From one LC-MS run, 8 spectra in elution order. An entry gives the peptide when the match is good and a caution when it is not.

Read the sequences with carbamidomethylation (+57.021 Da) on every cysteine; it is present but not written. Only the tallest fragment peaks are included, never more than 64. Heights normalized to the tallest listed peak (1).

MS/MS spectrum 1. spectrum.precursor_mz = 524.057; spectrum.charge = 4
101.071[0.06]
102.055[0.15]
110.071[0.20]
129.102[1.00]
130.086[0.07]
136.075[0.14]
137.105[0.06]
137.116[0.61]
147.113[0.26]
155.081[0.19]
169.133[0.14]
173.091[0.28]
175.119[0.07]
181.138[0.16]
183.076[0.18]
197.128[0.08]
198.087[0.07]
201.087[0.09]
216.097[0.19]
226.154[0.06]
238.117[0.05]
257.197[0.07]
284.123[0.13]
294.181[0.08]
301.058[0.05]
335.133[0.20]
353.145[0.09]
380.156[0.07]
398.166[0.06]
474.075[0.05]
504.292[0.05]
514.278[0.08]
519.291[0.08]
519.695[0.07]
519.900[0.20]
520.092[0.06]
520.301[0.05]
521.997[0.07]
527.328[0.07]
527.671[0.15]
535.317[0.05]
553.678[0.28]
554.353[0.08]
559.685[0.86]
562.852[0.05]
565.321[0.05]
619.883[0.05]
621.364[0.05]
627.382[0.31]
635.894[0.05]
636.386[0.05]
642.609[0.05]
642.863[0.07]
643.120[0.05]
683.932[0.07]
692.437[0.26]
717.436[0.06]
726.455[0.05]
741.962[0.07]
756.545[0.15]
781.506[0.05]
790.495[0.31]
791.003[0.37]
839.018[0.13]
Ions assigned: 147.11 is y1 +K, 756.55 is y6, 635.89 is y10^2+, 692.44 is y11^2+ +I, 790.50 is y13^2+ +PV, 527.33 is y13^3+, 839.02 is y14^2+ +P, 559.69 is y14^3+, 201.09 is b2 +EA, 129.10 is y1-18, 130.09 is y1-17, 257.20 is y2-18, 627.38 is y10-17^2+, 183.08 is b2-18, 284.12 is b3-18, 398.17 is b4-18, 102.06 is a1, 173.09 is a2, 294.18 is int PPV, 101.07 is immonium Q, 791.00 is y13^2+ isotope
Best hit: EATNPPVIQEEKPKKKKK picked at isotope +1 - highly likely, 90%
Mods: none; Molecular formula: C93H162N26O28; Measured neutral mass: 2092.199 Da (M+1 peak); Residues the ladder does not order: E1-A2, T3-N4, P6-V7, Q9-K12, P13-K17

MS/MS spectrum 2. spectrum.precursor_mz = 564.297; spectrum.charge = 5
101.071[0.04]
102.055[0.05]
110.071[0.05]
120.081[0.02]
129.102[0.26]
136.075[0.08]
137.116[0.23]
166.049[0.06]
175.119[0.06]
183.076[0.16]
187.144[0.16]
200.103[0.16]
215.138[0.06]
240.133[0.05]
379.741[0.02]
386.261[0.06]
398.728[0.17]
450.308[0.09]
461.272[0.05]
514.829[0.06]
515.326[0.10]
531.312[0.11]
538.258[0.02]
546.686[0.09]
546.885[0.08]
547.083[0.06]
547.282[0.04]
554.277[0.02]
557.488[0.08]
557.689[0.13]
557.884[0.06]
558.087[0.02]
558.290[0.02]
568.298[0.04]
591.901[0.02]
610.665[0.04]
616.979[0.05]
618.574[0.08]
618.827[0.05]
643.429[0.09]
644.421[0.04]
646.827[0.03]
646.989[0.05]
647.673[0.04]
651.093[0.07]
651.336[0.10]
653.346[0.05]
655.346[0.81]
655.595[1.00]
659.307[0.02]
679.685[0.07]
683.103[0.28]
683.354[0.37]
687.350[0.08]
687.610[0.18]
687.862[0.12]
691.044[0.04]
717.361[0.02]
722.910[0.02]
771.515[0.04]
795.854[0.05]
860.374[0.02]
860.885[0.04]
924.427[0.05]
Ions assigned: 175.12 is y1 +R, 515.33 is y4 +QLV, 643.43 is y5 +K, 771.52 is y6 +K, 386.26 is y6^2+, 450.31 is y7^2+ +K, 514.83 is y8^2+ +E, 610.67 is y15^3+, 653.35 is y16^3+ +Q, 691.04 is y17^3+ +L, 200.10 is b2 +AQ, 183.08 is b2-17, 101.07 is immonium Q, 102.06 is immonium E, 120.08 is immonium F
Best hit: AQFERDLQGRDEQSEEKKKQLVR - highly likely, 90%
Mods: none; Molecular formula: C118H197N39O41; Measured neutral mass: 2816.449 Da; Residues the ladder does not order: A1-Q2, F3-D6, G9-E15, Q20-V22

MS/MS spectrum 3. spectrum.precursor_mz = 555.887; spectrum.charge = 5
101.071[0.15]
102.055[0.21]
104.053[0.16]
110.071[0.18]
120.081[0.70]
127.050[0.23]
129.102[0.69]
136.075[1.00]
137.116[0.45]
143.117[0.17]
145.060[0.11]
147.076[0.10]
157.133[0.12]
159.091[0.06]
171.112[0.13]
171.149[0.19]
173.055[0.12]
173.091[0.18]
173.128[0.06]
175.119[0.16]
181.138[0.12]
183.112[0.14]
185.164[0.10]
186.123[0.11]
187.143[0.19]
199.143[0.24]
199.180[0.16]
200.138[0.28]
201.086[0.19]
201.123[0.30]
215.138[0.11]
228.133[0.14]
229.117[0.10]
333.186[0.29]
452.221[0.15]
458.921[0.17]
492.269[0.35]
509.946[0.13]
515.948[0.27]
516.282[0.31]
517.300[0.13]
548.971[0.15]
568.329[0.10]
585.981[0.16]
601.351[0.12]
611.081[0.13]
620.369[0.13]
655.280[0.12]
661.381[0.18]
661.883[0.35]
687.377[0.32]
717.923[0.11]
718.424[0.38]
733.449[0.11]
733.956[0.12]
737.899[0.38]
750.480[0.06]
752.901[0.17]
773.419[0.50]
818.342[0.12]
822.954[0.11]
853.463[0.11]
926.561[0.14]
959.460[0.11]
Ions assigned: 175.12 is y1 +R, 333.19 is y3 +SA, 601.35 is y10^2+, 687.38 is y12^2+ +GD, 737.90 is y13^2+ +T, 492.27 is y13^3+, 773.42 is y14^2+ +A, 515.95 is y14^3+, 822.95 is y15^2+ +V, 548.97 is y15^3+, 173.06 is b2 +GD, 655.28 is b5 +YYR, 818.34 is b6 +Y, 145.06 is a2, 102.06 is immonium E, 136.08 is immonium Y, 516.28 is y14^3+ isotope
Best hit: GDYYRYLAEVATGDDKKRIIDSAR - highly likely, 90%
Mods: none; Molecular formula: C121H191N35O40; Measured neutral mass: 2774.399 Da; Residues the ladder does not order: G1-D2, Y3-R5, L7-E9, G13-D14, D15-D21, S22-A23

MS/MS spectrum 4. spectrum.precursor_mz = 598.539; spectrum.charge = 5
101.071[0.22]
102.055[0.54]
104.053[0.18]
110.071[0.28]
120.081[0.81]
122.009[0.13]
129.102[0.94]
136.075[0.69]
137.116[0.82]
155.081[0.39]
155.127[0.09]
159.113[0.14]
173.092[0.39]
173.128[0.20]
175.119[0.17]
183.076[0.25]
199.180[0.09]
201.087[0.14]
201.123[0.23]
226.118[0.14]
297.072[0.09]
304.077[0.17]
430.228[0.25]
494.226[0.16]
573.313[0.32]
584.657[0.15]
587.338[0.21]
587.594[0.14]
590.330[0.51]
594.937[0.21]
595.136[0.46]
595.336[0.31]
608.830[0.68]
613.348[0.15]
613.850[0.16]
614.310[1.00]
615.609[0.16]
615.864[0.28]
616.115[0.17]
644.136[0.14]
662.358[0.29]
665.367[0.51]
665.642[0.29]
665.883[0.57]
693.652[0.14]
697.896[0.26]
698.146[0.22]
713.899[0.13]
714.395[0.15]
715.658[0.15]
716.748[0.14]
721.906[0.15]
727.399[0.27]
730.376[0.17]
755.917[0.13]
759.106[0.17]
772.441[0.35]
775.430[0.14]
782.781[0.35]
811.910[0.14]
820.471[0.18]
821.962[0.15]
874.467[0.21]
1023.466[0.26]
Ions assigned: 175.12 is y1 +R, 573.31 is y10^2+, 608.83 is y11^2+ +A, 665.37 is y12^2+ +I, 721.91 is y13^2+ +I, 772.44 is y14^2+ +T, 590.33 is y16^3+ +PQ, 759.11 is y20^3+, 782.78 is y21^3+ +A, 820.47 is y22^3+ +I, 201.09 is b2 +EA, 183.08 is b2-18, 714.40 is b13-18^2+, 821.96 is b15-17^2+, 102.06 is a1, 173.09 is a2, 594.94 is precursor-18^5+, 595.14 is precursor-17^5+, 430.23 is int EATK, 101.07 is immonium Q, 110.07 is immonium H, 595.34 is precursor-17^5+ isotope
Best hit: EAESLIAKKIHPQTIIAGWREATKAAR - highly likely, 90%
Mods: none; Molecular formula: C133H222N40O38; Measured neutral mass: 2987.659 Da; Residues the ladder does not order: E1-A2, E3-L5, K8-H11, P12-Q13, G18-A26

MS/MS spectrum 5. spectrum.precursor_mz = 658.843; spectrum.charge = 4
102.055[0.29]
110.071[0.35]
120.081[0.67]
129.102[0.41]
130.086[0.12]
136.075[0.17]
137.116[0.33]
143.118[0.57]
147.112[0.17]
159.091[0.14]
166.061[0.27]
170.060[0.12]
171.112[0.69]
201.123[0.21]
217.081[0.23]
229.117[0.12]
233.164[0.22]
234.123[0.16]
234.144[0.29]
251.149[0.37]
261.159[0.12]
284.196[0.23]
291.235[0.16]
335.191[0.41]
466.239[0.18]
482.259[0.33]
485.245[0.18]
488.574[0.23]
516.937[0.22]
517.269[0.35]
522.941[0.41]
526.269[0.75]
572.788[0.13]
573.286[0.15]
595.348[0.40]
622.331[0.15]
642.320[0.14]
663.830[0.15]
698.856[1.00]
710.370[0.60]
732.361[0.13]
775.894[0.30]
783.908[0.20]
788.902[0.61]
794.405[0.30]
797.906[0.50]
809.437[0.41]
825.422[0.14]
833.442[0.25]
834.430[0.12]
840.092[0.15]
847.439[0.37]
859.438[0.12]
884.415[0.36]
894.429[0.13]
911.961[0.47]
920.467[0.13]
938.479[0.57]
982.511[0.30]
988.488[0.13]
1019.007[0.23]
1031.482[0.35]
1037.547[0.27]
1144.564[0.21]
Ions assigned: 147.11 is y1 +K, 234.14 is y2 +S, 335.19 is y3 +T, 482.26 is y4 +F, 595.35 is y5 +L, 710.37 is y6 +D, 809.44 is y7 +V, 938.48 is y8 +E, 1037.55 is y9 +V, 825.42 is y15^2+, 794.41 is y21^3+, 840.09 is y22^3+ +H, 251.15 is b2 +IH, 982.51 is b8, 698.86 is b12^2+, 466.24 is b12^3+, 797.91 is b14^2+ +PT, 847.44 is b15^2+ +V, 911.96 is b16^2+ +E, 1019.01 is b18^2+ +VD, 129.10 is y1-18, 130.09 is y1-17, 920.47 is y8-18, 526.27 is b9-18^2+, 788.90 is b14-18^2+, 201.12 is int TV, 229.12 is int VE, 233.16 is int IF-28, 261.16 is int IF, 102.06 is immonium E, 110.07 is immonium H, 120.08 is immonium F
Best hit: IHAREIFDSRGNPTVEVDLFTSK picked at isotope +1 - highly likely, 90%
Mods: none; Molecular formula: C116H183N33O37; Measured neutral mass: 2631.343 Da (M+1 peak); Residues the ladder does not order: A3-D8, S9-N12, P13-T14

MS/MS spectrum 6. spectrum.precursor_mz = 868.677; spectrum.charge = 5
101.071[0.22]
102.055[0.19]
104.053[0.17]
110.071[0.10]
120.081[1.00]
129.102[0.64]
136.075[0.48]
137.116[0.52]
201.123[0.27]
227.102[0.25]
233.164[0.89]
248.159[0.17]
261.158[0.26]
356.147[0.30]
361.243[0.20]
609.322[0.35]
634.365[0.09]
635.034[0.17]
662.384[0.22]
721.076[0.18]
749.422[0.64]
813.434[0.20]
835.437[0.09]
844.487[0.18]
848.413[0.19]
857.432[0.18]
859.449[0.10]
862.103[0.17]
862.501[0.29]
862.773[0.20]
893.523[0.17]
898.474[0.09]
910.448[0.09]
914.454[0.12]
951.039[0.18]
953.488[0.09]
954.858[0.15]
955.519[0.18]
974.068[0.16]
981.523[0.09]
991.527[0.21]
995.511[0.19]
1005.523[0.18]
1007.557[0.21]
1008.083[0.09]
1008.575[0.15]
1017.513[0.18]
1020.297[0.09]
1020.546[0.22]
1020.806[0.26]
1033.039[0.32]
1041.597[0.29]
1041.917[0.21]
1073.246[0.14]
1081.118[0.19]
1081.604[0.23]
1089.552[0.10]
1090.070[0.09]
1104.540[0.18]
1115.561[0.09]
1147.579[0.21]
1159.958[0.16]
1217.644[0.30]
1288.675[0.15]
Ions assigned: 248.16 is y2 +TK, 361.24 is y3 +L, 662.38 is y6 +AMV, 749.42 is y7 +S, 862.50 is y8 +I, 991.53 is y9 +E, 1217.64 is y11 +PE, 609.32 is y11^2+, 1288.68 is y12 +A, 1090.07 is y21^2+, 1147.58 is y22^2+ +D, 261.16 is b2 +FL, 974.07 is b16^2+, 1081.12 is b18^2+ +VD, 721.08 is b18^3+, 1159.96 is b31^3+, 129.10 is y1-18, 844.49 is y8-18, 233.16 is a2, 201.12 is int IS, 227.10 is int PE, 101.07 is immonium Q, 102.06 is immonium E, 104.05 is immonium M, 120.08 is immonium F, 136.08 is immonium Y
Best hit: FLPFKVVEKKTKPYIQVDIGGGQ[+0.9840]TKTFAPEEISAMVLTK - highly likely, 85%
Mods: deamidation on Q23; Molecular formula: C202H324N46O57S; Measured neutral mass: 4338.349 Da; Residues the ladder does not order: F1-L2, P3-Q16, I19-F27, P29-E30, A34-V36, T38-K39

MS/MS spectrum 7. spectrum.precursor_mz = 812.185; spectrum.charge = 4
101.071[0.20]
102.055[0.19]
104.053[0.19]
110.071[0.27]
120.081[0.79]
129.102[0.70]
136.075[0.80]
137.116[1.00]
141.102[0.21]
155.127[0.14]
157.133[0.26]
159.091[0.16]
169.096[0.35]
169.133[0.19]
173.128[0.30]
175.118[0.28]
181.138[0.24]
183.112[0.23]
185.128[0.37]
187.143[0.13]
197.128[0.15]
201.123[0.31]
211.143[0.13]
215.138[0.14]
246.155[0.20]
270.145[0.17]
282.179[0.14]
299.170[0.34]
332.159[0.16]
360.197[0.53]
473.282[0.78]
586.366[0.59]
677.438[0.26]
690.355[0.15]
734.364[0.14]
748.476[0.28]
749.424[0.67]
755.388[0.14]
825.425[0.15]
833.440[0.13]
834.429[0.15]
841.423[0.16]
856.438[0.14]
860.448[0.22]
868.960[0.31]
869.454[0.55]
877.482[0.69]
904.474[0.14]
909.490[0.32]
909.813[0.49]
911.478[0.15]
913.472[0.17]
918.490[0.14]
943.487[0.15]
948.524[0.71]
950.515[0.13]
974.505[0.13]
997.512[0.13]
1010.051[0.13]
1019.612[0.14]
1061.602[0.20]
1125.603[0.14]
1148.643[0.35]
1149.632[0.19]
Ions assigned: 175.12 is y1 +R, 246.16 is y2 +A, 360.20 is y3 +N, 473.28 is y4 +I, 586.37 is y5 +L, 749.42 is y6 +Y, 877.48 is y7 +Q, 948.52 is y8 +A, 1061.60 is y9 +L, 1148.64 is y10 +S, 950.52 is y28^3+, 185.13 is b2 +IA, 299.17 is b3 +N, 834.43 is b17^2+, 913.47 is b19^2+ +SA, 860.45 is y7-17, 690.36 is b14-17^2+, 825.43 is b17-18^2+, 904.47 is b19-18^2+, 157.13 is a2, 169.13 is int PV-28, 173.13 is int VT-28, 183.11 is int VT-18, 187.14 is int TI-28, 197.13 is int PV, 201.12 is int VT, 215.14 is int TI, 101.07 is immonium Q, 102.06 is immonium E, 136.08 is immonium Y
Best hit: IANPVEGSSGRQVTITGSAASISLAQYLINAR picked at isotope +1 - highly likely, 85%
Mods: none; Molecular formula: C139H234N42O47; Measured neutral mass: 3244.711 Da (M+1 peak); Residues the ladder does not order: I1-A2, V5-G17, S18-A19, A20-I22

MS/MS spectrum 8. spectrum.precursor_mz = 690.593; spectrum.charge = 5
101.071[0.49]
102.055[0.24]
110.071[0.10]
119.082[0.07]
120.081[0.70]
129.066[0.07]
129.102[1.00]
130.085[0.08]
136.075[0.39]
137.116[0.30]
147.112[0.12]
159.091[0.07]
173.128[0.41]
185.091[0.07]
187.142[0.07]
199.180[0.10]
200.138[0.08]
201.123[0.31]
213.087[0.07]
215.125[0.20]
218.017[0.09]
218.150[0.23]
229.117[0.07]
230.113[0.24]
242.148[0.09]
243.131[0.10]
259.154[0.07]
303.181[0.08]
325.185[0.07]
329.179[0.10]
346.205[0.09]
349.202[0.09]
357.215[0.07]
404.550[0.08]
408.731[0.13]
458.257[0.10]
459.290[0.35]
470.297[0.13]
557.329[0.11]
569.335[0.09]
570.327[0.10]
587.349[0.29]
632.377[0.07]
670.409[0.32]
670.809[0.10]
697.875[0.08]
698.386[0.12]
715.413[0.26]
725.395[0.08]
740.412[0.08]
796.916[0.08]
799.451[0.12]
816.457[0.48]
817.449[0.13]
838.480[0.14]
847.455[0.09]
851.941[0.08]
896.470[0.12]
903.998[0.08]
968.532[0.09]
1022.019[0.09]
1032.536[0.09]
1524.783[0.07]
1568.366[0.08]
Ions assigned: 147.11 is y1 +K, 218.15 is y2 +A, 346.21 is y3 +Q, 459.29 is y4 +L, 587.35 is y5 +Q, 715.41 is y6 +Q, 816.46 is y7 +T, 408.73 is y7^2+, 201.12 is b2 +TV, 458.26 is b4 +KE, 557.33 is b5 +V, 670.41 is b6 +L, 847.46 is b15^2+, 904.00 is b16^2+ +I, 129.10 is y1-18, 130.09 is y1-17, 200.14 is y2-18, 329.18 is y3-17, 570.33 is y5-17, 698.39 is y6-17, 173.13 is a2, 357.22 is int VKE, 470.30 is int KEVL, 101.07 is immonium Q, 102.06 is immonium E
Best hit: TVKEVLPALENNKEQIQKIIETLTQQLQAK picked at isotope +1 - about even, 60%; alternatively TVKEVLPALENNKEQIQ[+0.9840]KIIETLTQQLQAK - less likely, 30%
Measured neutral mass: 3447.929 Da (M+1 peak)

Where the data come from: Sample organism: Homo sapiens. Sample conditions: material: cell lysate; method: SILAC, Q Exactive; silac pair: MCF-10A vs MCF-7. Protease for the digest: trypsin. Fragmentation method: HCD.